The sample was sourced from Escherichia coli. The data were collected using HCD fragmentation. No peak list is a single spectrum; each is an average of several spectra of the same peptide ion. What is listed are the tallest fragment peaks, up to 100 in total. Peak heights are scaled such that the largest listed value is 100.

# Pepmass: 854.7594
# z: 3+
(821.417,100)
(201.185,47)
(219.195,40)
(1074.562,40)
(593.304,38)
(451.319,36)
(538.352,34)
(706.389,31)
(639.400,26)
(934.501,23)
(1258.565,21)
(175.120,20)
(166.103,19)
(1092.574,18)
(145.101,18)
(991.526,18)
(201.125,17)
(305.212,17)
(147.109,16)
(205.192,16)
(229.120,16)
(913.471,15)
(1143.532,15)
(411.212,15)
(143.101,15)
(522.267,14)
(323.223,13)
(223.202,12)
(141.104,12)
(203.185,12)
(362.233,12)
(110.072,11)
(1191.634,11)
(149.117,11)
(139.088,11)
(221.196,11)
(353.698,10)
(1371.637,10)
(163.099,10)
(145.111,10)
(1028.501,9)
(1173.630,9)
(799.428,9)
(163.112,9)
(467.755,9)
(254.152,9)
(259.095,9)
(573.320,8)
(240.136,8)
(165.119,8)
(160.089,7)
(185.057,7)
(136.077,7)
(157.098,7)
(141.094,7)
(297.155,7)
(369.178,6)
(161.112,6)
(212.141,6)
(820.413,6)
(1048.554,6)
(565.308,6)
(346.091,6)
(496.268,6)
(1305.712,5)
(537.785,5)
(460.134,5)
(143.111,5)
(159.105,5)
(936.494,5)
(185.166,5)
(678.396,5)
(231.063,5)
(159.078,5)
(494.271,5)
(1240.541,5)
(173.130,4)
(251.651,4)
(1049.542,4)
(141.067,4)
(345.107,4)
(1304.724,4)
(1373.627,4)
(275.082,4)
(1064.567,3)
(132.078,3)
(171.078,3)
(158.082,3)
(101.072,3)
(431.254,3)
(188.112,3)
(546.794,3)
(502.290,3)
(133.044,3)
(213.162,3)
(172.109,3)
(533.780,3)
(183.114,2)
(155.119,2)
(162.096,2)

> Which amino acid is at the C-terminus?
Lysine (K).

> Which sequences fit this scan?
[+304.2054]-GC[+57.0215]AIDIGTVIDN[+0.9840]DNC[+57.0215]TSK[+304.2054]
How sure: secure, 99%
Other candidates: nothing close

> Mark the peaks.
mz,ion
133.044,imm C(cam)
141.067,int(GT-H2O)
159.078,int(GT)
173.130,int(TV-CO)
183.114,int(TV-H2O)
185.166,int(VI-CO)
201.125,int(TV)
213.162,int(VI)
229.120,int(ID)
231.063,int(DN[+0.9840])
275.082,int(NC[+57.0215])
305.212,intact tag
345.107,int(N[+0.9840]DN)
346.091,int(DN[+0.9840]D)
362.233,b(1)
451.319,y(1)
460.134,int(DN[+0.9840]DN)
494.271,a(2)
522.267,b(2)
538.352,y(2)
565.308,a(3)
593.304,b(3)
639.400,y(3)
678.396,a(4)
706.389,b(4)
799.428,y(4)
821.417,b(5)
913.471,y(5)
934.501,b(6)
991.526,b(7)
1028.501,y(6)
1064.567,a(8)
1074.562,b(8)-H2O
1092.574,b(8)
1143.532,y(7)
1173.630,b(9)-H2O
1191.634,b(9)
1240.541,y(8)-H2O
1258.565,y(8)
1304.724,b(10)
1305.712,b(10) 13C
1371.637,y(9)